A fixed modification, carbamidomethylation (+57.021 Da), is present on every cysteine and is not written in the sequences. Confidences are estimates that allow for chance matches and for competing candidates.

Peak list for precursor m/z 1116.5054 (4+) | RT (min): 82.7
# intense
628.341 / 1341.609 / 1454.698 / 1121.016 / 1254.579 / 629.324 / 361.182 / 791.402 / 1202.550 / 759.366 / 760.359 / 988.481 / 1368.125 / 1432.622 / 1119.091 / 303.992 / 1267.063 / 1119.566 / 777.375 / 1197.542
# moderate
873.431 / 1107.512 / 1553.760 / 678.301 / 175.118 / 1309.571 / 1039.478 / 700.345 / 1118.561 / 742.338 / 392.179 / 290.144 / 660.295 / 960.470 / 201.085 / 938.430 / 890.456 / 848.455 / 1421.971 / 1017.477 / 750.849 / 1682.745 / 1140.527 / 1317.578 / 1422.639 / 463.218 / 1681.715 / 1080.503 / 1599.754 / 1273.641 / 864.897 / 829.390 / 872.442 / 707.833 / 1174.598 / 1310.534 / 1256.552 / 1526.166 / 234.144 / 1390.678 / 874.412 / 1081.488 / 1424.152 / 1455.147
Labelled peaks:
- y1+ +R, 175.118
- y5+, 629.324
- y6+ +A, 700.345
- y7+ +E, 829.390
- y9+ +ST, 1017.477
- y11+ +YE, 1309.571
- y15+, 1681.715
- y20++, 1121.016
- y21++ +Y, 1202.550
- y22++ +E, 1267.063
- y23++ +T, 1317.578
- y24++ +T, 1368.125
- y25++ +E, 1432.622
- b2+ +AE, 201.085
- b10+, 1080.503
- b14++, 750.849
- b15+ +V, 1599.754
- b16++ +E, 864.897
- b14-NH3++, 742.338
- int VYE, 392.179
- int ELGY, 463.218
Best match: AEPSPSREPELGYSVETTEYPEAYVSEGVYESTEAPGHYR
Chance of being right: 90%
Monoisotopic mass: 4462.0037 Da; Matched intensity: 30%; Bonds covered: 16 of 39; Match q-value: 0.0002; Observed mass: 4461.992 Da; Stretches of unproven order: A1-E2, P3-E10, L11-S14, P21-V25, S26-V29, Y30-E31, S32-T33, P36-Y39

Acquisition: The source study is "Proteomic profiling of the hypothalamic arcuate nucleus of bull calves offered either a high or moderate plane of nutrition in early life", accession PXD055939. This one is from Bos taurus. Experimental condition: material: hypothalamic arcuate nucleus. Enzyme used for proteolysis: trypsin. Which instrument and fragmentation? Q Exactive HF and HCD.